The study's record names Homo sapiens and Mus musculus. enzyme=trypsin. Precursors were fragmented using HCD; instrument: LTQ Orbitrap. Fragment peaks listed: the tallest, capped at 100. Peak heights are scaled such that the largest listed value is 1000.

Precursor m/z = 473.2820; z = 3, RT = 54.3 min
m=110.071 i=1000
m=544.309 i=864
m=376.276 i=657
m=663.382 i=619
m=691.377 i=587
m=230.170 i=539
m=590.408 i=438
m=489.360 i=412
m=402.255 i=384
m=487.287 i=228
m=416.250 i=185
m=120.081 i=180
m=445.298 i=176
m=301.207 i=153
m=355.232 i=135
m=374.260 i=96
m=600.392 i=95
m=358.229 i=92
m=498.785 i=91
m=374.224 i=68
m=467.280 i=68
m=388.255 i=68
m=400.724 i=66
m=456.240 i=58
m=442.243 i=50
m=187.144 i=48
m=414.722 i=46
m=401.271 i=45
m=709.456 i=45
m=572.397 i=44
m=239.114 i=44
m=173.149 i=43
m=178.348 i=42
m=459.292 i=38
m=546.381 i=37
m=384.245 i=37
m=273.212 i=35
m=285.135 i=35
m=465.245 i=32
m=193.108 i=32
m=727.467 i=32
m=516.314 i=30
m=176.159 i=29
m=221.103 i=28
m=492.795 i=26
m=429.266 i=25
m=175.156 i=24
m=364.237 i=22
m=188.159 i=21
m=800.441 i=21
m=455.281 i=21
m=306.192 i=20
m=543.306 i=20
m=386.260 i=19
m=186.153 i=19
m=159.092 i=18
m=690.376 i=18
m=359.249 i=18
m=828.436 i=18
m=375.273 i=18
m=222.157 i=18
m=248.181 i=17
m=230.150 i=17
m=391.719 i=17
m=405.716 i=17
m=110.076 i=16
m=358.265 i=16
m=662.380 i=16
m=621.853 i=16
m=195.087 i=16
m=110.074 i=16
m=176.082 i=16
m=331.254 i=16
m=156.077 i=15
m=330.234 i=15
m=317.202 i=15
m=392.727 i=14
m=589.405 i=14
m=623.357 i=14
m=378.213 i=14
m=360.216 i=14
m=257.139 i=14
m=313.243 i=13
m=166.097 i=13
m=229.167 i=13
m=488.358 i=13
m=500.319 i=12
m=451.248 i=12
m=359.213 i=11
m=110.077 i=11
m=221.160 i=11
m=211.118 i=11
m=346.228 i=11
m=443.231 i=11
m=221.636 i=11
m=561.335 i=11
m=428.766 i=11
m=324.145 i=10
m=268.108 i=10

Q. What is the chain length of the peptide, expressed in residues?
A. Residue count: 8.

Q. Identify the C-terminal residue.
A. The residue is lysine (K).

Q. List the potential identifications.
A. (tmt)-WAGFHTIK(tmt), 99%

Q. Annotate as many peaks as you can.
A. imm. H (110.071), imm. F (120.081), imm. W (159.092), int. HT-CO (211.118), int. HT-H2O (221.103), tag ion (230.170), int. HT (239.114), int. FH-CO (257.139), int. FH (285.135), y(4)-H2O^2 (355.232), y(1)-H2O (358.265), y(1)-NH3 (359.249), y(4)^2 (364.237), y(1) (376.276), a(1) (388.255), b(5)-H2O^2 (405.716), b(5)^2 (414.722), b(1) (416.250), y(5)-H2O^2 (428.766), b(6)-H2O^2 (456.240), a(2) (459.292), b(6)^2 (465.245), precursor-H2O^3 (467.280), b(2) (487.287), y(2) (489.360), y(7)-H2O^2 (492.795), a(3) (516.314), b(3) (544.309), y(3)-H2O (572.397), y(3) (590.408), a(4) (663.382), b(4) (691.377), y(4)-H2O (709.456), y(4) (727.467), a(5) (800.441), b(5) (828.436)

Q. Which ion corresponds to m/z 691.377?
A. The m/z 691.377 peak is b(4), meaning the first 4 residues (WAGF), charge 1+.

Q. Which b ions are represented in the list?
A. b1, b2, b3, b4, b5 and b6.

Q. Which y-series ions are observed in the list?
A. y1, y2, y3 and y4.